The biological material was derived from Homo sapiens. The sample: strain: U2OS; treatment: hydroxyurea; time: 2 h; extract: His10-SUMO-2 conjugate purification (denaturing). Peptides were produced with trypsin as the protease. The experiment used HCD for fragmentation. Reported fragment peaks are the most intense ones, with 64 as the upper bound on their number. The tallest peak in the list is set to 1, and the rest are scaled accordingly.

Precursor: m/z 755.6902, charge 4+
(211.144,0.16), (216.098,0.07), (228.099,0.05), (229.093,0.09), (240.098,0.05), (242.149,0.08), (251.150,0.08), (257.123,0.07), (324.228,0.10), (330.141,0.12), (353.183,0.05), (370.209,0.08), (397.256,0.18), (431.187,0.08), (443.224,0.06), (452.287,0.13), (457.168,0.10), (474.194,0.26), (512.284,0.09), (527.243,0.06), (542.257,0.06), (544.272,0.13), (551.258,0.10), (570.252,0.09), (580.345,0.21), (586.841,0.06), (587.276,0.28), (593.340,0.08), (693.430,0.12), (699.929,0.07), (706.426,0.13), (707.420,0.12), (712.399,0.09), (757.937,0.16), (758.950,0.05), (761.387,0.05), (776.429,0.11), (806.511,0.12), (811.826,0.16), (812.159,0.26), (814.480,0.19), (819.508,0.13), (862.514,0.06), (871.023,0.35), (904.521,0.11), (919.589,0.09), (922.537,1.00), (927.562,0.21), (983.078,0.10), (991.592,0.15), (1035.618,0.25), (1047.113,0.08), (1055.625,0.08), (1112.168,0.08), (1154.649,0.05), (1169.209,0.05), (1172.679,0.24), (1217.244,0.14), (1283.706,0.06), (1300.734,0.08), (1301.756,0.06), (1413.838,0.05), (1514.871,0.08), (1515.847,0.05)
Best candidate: [+43.0058]-TTNNIPLLQQILLTLQHLPLTVDHLK
How sure: 99%
Mods: carbamylation on the N-terminus
Formula: C137H231N37O39
Monoisotopic mass: 3018.7230 Da
Cleavages seen: 17 of 25
Observed mass: 3018.732 Da
Stretches of unproven order: T1-N4, P6-L7, P19-L20, T21-V22, H24-K26
Peak labels: y3 (397.26) | y4 (512.28) | y6 (712.40) | y8 (922.54) | y9 (1035.62) | y10 (1172.68) | y10++ (586.84) | y11 (1300.73) | y12 (1413.84) | y12++ (707.42) | y13 (1514.87) | y13++ (757.94) | y14++ (814.48) | y15++ (871.02) | y16++ (927.56) | y17++ (991.59) | y18++ (1055.63) | y19++ (1112.17) | y21++ (1217.24) | y21+++ (811.83) | b4 (474.19) | b5 (587.28) | y5-H2O (593.34) | y8-H2O (904.52) | y11-NH3 (1283.71) | y15-NH3++ (862.51) | y17-NH3++ (983.08) | y18-NH3++ (1047.11) | b2-H2O (228.10) | b4-NH3 (457.17) | b5-NH3 (570.25) | IP internal (211.14) | TN internal (216.10) | NN internal (229.09) | LQ internal (242.15) | HL internal (251.15) | QQ internal (257.12) | IPL internal (324.23) | TNN internal (330.14) | LQQ internal (370.21) | TNNI internal (443.22) | PLLQ internal (452.29) | PLLQQ internal (580.35) | PLLQQI internal (693.43) | y21+++ isotope (812.16)